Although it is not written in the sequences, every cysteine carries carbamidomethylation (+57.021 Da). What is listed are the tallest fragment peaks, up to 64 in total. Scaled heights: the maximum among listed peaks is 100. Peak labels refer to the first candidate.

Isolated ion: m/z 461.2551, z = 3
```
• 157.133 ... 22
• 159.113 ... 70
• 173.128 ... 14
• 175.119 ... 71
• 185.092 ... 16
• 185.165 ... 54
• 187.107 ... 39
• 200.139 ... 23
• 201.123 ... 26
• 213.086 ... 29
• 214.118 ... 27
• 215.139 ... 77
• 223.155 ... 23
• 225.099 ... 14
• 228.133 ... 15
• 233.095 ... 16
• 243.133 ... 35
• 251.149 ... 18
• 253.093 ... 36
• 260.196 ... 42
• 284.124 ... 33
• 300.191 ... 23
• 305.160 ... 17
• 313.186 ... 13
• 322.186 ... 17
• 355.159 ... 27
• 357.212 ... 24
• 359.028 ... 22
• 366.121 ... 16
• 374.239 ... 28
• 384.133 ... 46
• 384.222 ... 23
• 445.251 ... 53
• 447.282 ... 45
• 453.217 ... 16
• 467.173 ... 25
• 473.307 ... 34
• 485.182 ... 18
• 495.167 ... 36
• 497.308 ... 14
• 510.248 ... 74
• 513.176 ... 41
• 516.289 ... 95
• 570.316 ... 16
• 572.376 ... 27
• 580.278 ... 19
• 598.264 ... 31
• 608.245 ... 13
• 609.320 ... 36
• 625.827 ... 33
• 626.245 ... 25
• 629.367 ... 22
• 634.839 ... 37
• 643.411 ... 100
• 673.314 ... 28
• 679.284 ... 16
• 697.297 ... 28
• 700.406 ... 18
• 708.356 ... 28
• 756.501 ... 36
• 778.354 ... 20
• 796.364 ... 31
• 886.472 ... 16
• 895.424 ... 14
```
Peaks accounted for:
a2: 215.139
b2: 243.133
y2: 260.196
int. VVN: 313.186
int. HIA: 322.186
y3-NH3: 357.212
y3: 374.239
int. MDH: 384.133
int. AVVN: 384.222
y8 2+: 447.282
y4: 473.307
int. EMDH: 513.176
y10 2+: 570.316
y5: 572.376
b5-H2O: 608.245
b11-H2O 2+: 609.320
y11-H2O 2+: 625.827
y11 2+: 634.839
y6: 643.411
y7: 756.501
Ranked matches: {"IEMDHIAVVNIK": 0.99}
Molecular formula: C61H104N16O18S
Theoretical neutral mass: 1380.7435 Da
Matched intensity: 36%
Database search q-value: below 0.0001
From protein: Uncharacterized protein (SPO1263, Q5LTZ7)
Protein's organism: Ruegeria pomeroyi
Order not shown by the fragments: M3-D4, I11-K12

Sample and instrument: The study covers Alteromonas macleodii and Ruegeria pomeroyi DSS-3. Experimental condition: strain: DSS-3; material: cells; medium: acetate. Enzyme used for proteolysis: trypsin. The mass spectrometer used for acquisition was Orbitrap Fusion.